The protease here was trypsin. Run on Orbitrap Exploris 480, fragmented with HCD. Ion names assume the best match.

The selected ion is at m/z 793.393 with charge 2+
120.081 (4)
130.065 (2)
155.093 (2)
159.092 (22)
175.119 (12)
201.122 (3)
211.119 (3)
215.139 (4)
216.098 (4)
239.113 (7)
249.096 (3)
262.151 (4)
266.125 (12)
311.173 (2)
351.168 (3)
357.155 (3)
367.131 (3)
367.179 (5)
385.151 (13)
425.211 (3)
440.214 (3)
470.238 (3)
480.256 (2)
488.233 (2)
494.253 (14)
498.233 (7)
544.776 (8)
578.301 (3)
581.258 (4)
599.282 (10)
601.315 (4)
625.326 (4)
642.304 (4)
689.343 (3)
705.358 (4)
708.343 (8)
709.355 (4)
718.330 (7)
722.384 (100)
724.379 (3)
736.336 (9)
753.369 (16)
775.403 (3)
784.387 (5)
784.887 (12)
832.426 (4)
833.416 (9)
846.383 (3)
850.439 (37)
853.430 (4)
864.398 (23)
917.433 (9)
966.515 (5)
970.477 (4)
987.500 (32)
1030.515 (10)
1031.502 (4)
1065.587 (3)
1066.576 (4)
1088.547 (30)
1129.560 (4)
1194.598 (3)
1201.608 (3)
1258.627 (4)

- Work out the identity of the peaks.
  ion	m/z
y1	175.119
y2	262.151
y3	425.211
y5	625.326
y6	722.384
y7	850.439
y8	987.500
y8 2+	494.253
y9	1088.547
y9 2+	544.776
y10 2+	601.315
b3	385.151
b4	498.233
b5	599.282
b6	736.336
b7	864.398
y6-NH3	705.358
y7-H2O	832.426
y7-NH3	833.416
y8-NH3	970.477
b6-H2O	718.330
b7-H2O	846.383
a3	357.155
a4	470.238
a6	708.343
prec-H2O 2+	784.387
internal SL	201.122
internal TH-CO	211.119
internal LT	215.139
internal TH	239.113
internal HQ	266.125
internal LTHQ	480.256
imm W	159.092

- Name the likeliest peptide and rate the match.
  {"[-17.0265]-QSWLTHQPSLYSR": "99%"}

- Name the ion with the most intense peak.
  The ion at m/z 722.384 is y6, corresponding to the last 6 residues (PSLYSR), charge 1+.

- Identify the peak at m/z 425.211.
  The ion at m/z 425.211 is y3, corresponding to the last 3 residues (YSR), charge 1+.

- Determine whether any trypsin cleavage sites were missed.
  Count: 0.